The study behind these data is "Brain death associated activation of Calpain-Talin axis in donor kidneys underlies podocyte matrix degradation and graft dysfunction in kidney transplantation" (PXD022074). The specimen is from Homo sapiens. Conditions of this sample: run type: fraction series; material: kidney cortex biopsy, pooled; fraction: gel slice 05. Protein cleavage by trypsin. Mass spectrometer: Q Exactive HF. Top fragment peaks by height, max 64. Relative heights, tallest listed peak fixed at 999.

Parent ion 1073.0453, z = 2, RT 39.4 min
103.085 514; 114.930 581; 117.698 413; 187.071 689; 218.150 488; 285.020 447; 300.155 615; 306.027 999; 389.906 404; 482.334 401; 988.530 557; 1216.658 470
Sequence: DALNQATSQVESKQNAELAK [very likely]
Molecular formula: C88H149N27O35
Protein match: Ribosome-binding protein 1 (RRBP1, Q9P2E9)
Species: Homo sapiens
Assigned peaks:
103.085 514 n/a; 114.930 581 n/a; 117.698 413 n/a; 187.071 689 b2; 218.150 488 y2; 285.020 447 n/a; 300.155 615 b3; 306.027 999 n/a; 389.906 404 n/a; 482.334 401 n/a; 988.530 557 n/a; 1216.658 470 y11